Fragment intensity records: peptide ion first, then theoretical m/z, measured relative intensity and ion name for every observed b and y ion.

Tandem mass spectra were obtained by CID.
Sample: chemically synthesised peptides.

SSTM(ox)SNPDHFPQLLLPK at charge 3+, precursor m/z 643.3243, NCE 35
244.166 12 y2
276.119 3 b3
292.213 1 y5^2
356.242 2 y6^2
357.250 7 y3
404.768 22 y7^2
423.154 6 b4
470.334 5 y4
478.302 9 y8^2
487.188 4 b9^2
510.186 4 b5
546.832 22 y9^2
560.722 6 b10^2
583.418 9 y5
604.345 8 y10^2
624.229 15 b6
652.872 56 y11^2
673.278 3 b12^2
709.893 31 y12^2
711.476 9 y6
721.282 4 b7
729.820 5 b13^2
753.409 100 y13^2
786.362 12 b14^2
808.529 46 y7
826.927 83 y14^2
836.309 4 b8
842.904 9 b15^2
877.451 77 y15^2
891.430 3 b16^2
920.967 2 y16^2
955.598 8 y8
973.368 2 b9
1092.656 1 y9
1120.436 3 b10
1207.683 1 y10
1217.489 1 b11
1304.736 1 y11
1345.548 1 b12

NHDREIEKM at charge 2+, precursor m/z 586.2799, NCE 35
252.109 5 b2
262.122 2 b4^2
278.153 7 y2
325.165 2 y5^2
367.136 6 b3
383.186 5 b6^2
403.215 4 y6^2
407.196 6 y3
447.707 54 b7^2
460.729 5 y7^2
511.754 100 b8^2
523.237 9 b4
529.258 26 y8^2
649.323 5 y5
652.280 4 b5
765.364 11 b6
805.424 7 y6
894.406 48 b7
920.451 17 y7
1022.501 8 b8
1057.510 1 y8

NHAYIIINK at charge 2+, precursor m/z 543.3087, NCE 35
244.166 4 y4^2
252.109 44 b2
261.156 11 y2
300.150 1 b5^2
323.146 21 b3
374.240 10 y3
382.239 1 y6^2
413.235 1 b7^2
417.758 1 y7^2
470.256 1 b8^2
486.210 36 b4
486.287 36 y8^2
487.324 12 y4
599.294 10 b5
600.408 13 y5
712.378 20 b6
763.471 53 y6
825.462 20 b7
834.508 100 y7
939.505 9 b8

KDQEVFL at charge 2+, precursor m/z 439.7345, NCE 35
132.102 11 y1
244.129 1 b2
251.119 1 b4^2
279.170 76 y2
300.653 1 b5^2
372.188 3 b3
374.187 19 b6^2
378.239 4 y3
501.230 6 b4
507.281 3 y4
600.299 100 b5
635.340 1 y5
747.367 96 b6
750.367 1 y6

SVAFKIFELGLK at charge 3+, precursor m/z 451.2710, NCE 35
159.113 9 y3^2
187.108 7 b2
215.655 1 y4^2
258.145 1 b3
260.197 1 y2
267.158 1 b5^2
280.176 1 y5^2
317.218 1 y3
323.700 1 b6^2
353.710 1 y6^2
397.234 1 b7^2
405.213 1 b4
410.252 1 y7^2
430.302 1 y4
461.755 1 b8^2
474.300 1 y8^2
518.297 1 b9^2
533.308 1 b5
546.808 1 b10^2
547.834 2 y9^2
559.345 1 y5
583.353 100 y10^2
603.350 1 b11^2
632.887 1 y11^2
646.392 1 b6
706.413 1 y6
793.461 1 b7
819.497 1 y7
922.503 1 b8
947.592 1 y8
1092.609 1 b10
1094.661 1 y9

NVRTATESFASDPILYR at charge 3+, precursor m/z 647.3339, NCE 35
214.119 1 b2
226.137 1 y3^2
322.180 1 b6^2
331.205 20 y5^2
338.182 18 y2
370.220 3 b3
386.701 2 b7^2
388.719 2 y6^2
430.217 6 b8^2
432.235 1 y7^2
451.266 11 y3
467.753 11 y8^2
471.267 1 b4
503.751 43 b9^2
539.270 100 b10^2
541.287 9 y9^2
542.305 5 b5
564.350 7 y4
582.786 44 b11^2
584.803 3 y10^2
640.299 19 b12^2
643.352 1 b6
661.403 87 y5
688.826 3 b13^2
699.849 2 y12^2
735.367 1 y13^2
745.368 11 b14^2
772.395 13 b7
776.430 38 y6
801.910 28 b15^2
859.427 15 b8
863.462 70 y7
883.441 21 b16^2
913.476 2 y16^2
934.499 39 y8
1006.495 16 b9
1077.532 4 b10
1081.568 3 y9
1164.564 1 b11
1168.600 1 y10
1279.591 9 b12
1376.644 1 b13

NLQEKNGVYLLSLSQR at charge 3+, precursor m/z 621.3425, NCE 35
175.119 1 y1
195.608 1 y3^2
228.134 1 b2
252.150 1 y4^2
295.666 1 y5^2
303.178 2 y2
352.208 1 y6^2
356.193 1 b3
364.190 1 b6^2
390.210 7 y3
442.235 1 b8^2
485.235 1 b4
490.282 2 y8^2
503.294 4 y4
523.767 3 b9^2
580.309 8 b10^2
590.326 9 y5
613.330 2 b5
636.851 7 b11^2
680.367 6 b12^2
689.396 1 y12^2
703.410 4 y6
736.909 3 b13^2
780.425 4 b14^2
784.395 1 b7
816.494 1 y7
817.947 3 y14^2
844.454 100 b15^2
874.489 1 y15^2
883.463 3 b8
979.557 1 y8
1046.526 1 b9
1159.611 1 b10
1377.785 1 y12

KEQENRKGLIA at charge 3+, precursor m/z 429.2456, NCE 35
203.139 7 y2
251.173 1 y5^2
258.127 2 b4^2
258.145 2 b2
315.148 1 b5^2
316.223 1 y3
329.224 1 y6^2
373.245 3 y4
386.203 99 b3
386.245 99 y7^2
393.199 3 b6^2
450.767 1 y8^2
457.246 6 b7^2
485.757 6 b8^2
501.340 2 y5
514.796 43 y9^2
515.246 43 b4
542.299 26 b9^2
579.317 100 y10^2
598.841 40 b10^2
629.289 1 b5
657.441 1 y6
771.484 1 y7
785.390 1 b6
900.526 1 y8
913.485 1 b7
970.506 1 b8

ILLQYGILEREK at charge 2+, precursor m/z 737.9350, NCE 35
227.175 10 b2
276.155 2 y2
340.259 6 b3
394.237 1 y6^2
422.748 1 y7^2
432.257 21 y3
468.318 6 b4
504.280 7 y8^2
561.299 22 y4
568.309 15 y9^2
600.361 1 b10^2
624.851 100 y10^2
631.381 7 b5
664.882 2 b11^2
674.383 48 y5
681.393 26 y11^2
688.403 8 b6
787.467 14 y6
801.487 8 b7
844.489 95 y7
914.571 3 b8
1007.552 93 y8
1043.614 4 b9
1135.611 33 y9
1199.715 6 b10
1248.695 23 y10
1328.757 10 b11
1361.779 1 y11

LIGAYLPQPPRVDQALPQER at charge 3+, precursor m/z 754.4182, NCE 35
227.175 2 b2
265.140 1 y4^2
284.197 2 b3
304.162 1 y2
355.234 4 b4
357.201 1 y6^2
478.743 1 y8^2
518.297 12 b5
529.273 2 y4
606.328 1 y10^2
631.381 20 b6
642.357 1 y5
653.388 1 b12^2
654.855 1 y11^2
703.381 12 y12^2
710.901 1 b13^2
713.394 1 y6
728.434 1 b7
767.410 1 y13^2
774.930 1 b14^2
810.449 1 b15^2
815.937 100 y14^2
841.453 1 y7
856.493 3 b8
866.991 2 b16^2
872.479 25 y15^2
954.010 41 y16^2
956.480 1 y8
979.547 1 b18^2
1018.040 70 y18^2
1044.068 1 b19^2
1050.598 1 b10
1055.548 1 y9
1074.582 1 y19^2
1308.702 1 y11

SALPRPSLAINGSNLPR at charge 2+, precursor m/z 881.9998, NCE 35
272.160 6 b3
272.172 6 y2
369.213 2 b4
385.256 8 y3
447.264 4 b9^2
471.262 3 y9^2
499.299 3 y4
503.806 1 b10^2
525.314 19 b5
560.827 3 b11^2
571.320 4 y11^2
586.331 6 y5
589.338 3 b12^2
619.846 9 y12^2
622.367 7 b6
632.854 4 b13^2
643.352 12 y6
689.875 19 b14^2
746.418 46 b15^2
746.423 46 y14^2
757.395 19 y7
794.944 18 b16^2
822.483 7 b8
838.484 14 y16^2
870.479 18 y8
893.520 9 b9
941.516 16 y9
1006.604 15 b10
1054.600 10 y10
1120.647 14 b11
1141.632 11 y11
1177.669 5 b12
1238.685 100 y12
1264.701 7 b13
1378.744 15 b14
1394.786 1 y13
1491.828 30 b15
1491.839 30 y14
1588.881 5 b16

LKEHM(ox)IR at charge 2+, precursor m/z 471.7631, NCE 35
175.119 9 y1
242.186 22 b2
286.652 2 y4^2
288.203 7 y2
328.165 6 b5^2
351.174 3 y5^2
371.229 21 b3
415.221 46 y6^2
435.238 19 y3
508.288 12 b4
572.297 37 y4
655.323 6 b5
701.340 100 y5
768.407 7 b6
829.435 2 y6